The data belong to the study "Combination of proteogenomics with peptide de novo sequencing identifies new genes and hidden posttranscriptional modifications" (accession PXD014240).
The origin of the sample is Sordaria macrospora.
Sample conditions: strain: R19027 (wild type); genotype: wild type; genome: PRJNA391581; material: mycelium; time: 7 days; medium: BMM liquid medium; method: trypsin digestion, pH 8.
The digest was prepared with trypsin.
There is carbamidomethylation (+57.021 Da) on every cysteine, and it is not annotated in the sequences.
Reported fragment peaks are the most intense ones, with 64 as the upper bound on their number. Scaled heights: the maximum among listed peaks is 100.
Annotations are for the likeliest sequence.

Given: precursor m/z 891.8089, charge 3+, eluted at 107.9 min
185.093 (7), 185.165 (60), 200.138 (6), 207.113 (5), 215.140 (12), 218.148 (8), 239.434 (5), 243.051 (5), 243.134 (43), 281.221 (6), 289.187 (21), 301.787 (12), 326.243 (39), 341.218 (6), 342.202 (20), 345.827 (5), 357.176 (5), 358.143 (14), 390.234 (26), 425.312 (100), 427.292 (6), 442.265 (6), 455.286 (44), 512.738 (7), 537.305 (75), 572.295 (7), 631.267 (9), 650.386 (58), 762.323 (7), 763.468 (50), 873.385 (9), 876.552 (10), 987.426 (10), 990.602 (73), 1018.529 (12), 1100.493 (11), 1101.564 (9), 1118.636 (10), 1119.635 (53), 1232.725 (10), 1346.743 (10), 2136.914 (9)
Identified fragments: y2 +AK = 218.148, y3 +A = 289.187, y4 +T = 390.234, y5 +F = 537.305, y6 +I = 650.386, y7 +L = 763.468, y8 +L = 876.552, y9 +N = 990.602, y10 +Q(deam) = 1119.635, y11 +L = 1232.725, b3 +IVL = 326.243, b4 +E = 455.286, y2-H2O = 200.138, y20-NH3 2+ = 1101.564, a2 = 185.165, a4 = 427.292, int. PS = 185.093, int. LE-CO = 215.140, int. LE = 243.134, int. NLL = 341.218, int. VLE = 342.202, int. NLQ(deam) = 357.176, int. PSPFSD = 631.267
Candidates:
* IVLEPSPFSDNQNLQ(deam)NLLIFTAAK | 95%
Calculated mass: 2672.4061 Da
Precursor error: -0.5 ppm
Share of listed intensity explained: 72%
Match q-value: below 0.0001
Protein: Clathrin heavy chain (SMACR_05963, A0A8S8ZQY1)
Location: 1019-1042
Residues the ladder does not order: I1-L3, P5-N13, A23-K24